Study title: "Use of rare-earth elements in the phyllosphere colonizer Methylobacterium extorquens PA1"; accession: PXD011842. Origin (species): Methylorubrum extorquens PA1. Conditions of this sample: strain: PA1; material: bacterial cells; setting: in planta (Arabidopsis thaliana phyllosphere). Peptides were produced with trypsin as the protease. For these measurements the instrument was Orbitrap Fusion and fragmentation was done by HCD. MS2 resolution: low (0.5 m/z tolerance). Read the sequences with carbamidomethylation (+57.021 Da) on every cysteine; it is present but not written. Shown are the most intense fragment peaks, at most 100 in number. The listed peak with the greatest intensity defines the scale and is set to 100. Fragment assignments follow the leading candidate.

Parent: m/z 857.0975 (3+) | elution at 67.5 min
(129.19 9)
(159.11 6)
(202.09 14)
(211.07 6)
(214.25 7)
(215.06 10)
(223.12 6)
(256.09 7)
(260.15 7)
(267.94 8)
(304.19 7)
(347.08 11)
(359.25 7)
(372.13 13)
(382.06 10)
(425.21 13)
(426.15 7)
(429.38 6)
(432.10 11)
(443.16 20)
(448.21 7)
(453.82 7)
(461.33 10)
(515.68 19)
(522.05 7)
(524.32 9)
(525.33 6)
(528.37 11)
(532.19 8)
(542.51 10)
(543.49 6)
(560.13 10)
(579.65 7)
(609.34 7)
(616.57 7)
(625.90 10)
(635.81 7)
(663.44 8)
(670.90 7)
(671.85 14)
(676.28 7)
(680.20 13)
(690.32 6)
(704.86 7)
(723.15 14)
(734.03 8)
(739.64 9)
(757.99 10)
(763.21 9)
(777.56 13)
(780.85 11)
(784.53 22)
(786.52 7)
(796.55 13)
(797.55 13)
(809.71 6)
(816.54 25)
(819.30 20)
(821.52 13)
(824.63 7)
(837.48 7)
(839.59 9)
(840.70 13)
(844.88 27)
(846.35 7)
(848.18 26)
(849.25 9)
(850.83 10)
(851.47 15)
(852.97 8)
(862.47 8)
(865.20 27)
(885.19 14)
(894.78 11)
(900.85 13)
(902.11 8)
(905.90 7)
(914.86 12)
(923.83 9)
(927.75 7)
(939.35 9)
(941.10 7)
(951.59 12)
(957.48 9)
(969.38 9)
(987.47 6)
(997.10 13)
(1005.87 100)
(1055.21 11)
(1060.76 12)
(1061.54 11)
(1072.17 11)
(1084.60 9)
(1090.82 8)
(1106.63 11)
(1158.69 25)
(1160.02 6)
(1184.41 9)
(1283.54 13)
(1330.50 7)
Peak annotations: y10 1158.69, y14++ 816.54, y15++ +P 865.20, y16++ +A 900.85, y17++ +L 957.48, y18++ +P 1005.87, y18+++ 670.90, y19++ +V 1055.21, y20++ +A 1090.82, y23+++ +STS 819.30, b2 +NS 202.09, b5 +TSA 461.33, b6 +V 560.13, y1-H2O 129.19, b4-H2O 372.13, b5-H2O 443.16, b11-H2O 1106.63, imm W 159.11
Call: NSTSAVPLAPWGTEPPPKCADFVK
Certainty: confident
Other possibilities: none found
Modifications: only the fixed ones | Elemental formula: C116H177N29O35S | Monoisotopic mass: 2568.2683 Da | Error: +0.9 ppm | Explained intensity: 30% | Observed mass: 2568.271 Da | Residues whose order the peaks leave open: T3-S4, W11-E14, P15-K24